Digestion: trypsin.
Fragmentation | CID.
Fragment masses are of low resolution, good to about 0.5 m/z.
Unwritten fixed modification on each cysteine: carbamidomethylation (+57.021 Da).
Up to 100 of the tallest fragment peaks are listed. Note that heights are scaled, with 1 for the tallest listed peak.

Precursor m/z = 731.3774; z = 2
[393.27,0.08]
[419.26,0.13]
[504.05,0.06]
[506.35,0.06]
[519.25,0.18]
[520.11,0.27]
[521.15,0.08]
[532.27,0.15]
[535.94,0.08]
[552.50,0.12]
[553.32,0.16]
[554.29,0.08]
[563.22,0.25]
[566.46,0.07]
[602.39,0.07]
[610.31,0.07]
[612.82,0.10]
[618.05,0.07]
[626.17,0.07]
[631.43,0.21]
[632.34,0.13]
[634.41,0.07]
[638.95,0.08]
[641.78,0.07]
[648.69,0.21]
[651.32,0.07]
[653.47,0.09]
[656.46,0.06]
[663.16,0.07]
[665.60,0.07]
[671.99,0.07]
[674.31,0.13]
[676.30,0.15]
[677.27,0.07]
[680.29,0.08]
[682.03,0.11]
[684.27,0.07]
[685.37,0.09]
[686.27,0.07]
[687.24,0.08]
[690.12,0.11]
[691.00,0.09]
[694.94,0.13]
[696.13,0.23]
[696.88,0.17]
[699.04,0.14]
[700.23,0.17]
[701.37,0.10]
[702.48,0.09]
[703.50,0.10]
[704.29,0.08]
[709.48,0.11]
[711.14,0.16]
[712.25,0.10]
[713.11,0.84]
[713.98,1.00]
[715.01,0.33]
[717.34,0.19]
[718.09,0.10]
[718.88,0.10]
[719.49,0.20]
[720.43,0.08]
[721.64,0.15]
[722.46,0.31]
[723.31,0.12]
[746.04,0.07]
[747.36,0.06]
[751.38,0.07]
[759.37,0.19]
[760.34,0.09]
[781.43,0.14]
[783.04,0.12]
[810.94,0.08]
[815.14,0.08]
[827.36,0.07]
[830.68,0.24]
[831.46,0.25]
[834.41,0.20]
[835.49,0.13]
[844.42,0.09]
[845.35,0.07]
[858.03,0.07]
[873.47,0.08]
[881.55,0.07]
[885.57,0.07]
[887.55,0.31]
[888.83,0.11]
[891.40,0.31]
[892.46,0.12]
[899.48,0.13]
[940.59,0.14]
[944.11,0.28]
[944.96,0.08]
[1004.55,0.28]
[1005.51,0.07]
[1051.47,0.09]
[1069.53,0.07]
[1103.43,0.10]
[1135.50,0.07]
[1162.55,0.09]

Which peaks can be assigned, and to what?
  393.27 y3
  506.35 y4
  563.22 y5
  610.31 b8-H2O
  674.31 y14^2
  676.30 y6
  677.27 y6 iso1
  687.24 a9
  722.46 prec-H2O^2
  747.36 y7
  834.41 y8
  835.49 y8 iso1
  873.47 y9-H2O
  891.40 y9
  892.46 y9 iso1
  899.48 b11
  1004.55 y10
  1005.51 y10 iso1
  1051.47 b13-H2O
  1069.53 b13
  1162.55 y12

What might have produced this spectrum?
GGGQSALGSALGLMSR (high, 99%)

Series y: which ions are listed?
y3, y4, y5, y6, y7, y8, y9, y10, y12 and y14.

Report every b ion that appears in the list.
b11 and b13.